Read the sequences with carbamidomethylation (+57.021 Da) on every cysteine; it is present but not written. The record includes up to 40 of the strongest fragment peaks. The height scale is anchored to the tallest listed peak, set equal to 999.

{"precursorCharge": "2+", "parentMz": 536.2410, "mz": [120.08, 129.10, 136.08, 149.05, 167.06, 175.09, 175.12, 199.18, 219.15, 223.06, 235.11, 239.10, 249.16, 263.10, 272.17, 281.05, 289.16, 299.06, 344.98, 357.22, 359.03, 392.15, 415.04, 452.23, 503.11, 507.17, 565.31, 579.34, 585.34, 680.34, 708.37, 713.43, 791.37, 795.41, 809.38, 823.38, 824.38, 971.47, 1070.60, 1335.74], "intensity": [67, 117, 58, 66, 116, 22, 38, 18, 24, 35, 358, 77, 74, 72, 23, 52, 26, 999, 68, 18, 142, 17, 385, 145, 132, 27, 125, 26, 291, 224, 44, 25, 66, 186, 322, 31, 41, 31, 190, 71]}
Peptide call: DFEDIYNR (confidence 99%)
Modifications: none
Elemental formula: C47H66N12O17
Precursor mass error: +0.5 ppm
Bond coverage: 6 of 7
Organism: Trichoplusia ni
Measured neutral mass: 1070.467 Da
Peaks accounted for: imm. F 120.08; imm. Y 136.08; y1 175.12; a2 235.11; b2 263.10; y2 289.16; b3 392.15; y3 452.23; b4 507.17; y4 565.31; y5 680.34; y6-H2O 791.37; y6 809.38

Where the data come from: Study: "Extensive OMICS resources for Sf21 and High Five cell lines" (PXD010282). The study's record names Spodoptera frugiperda and Trichoplusia ni. Sample conditions: strain: High Five; material: cells; extract: tryptic peptides, high pH reversed-phase prefractionated; method: MaxQuant Andromeda peak list, HCD FTMS. Digestion: trypsin. Peaks come from MaxQuant's processed lists, in which most multiply charged fragments are given as 1+.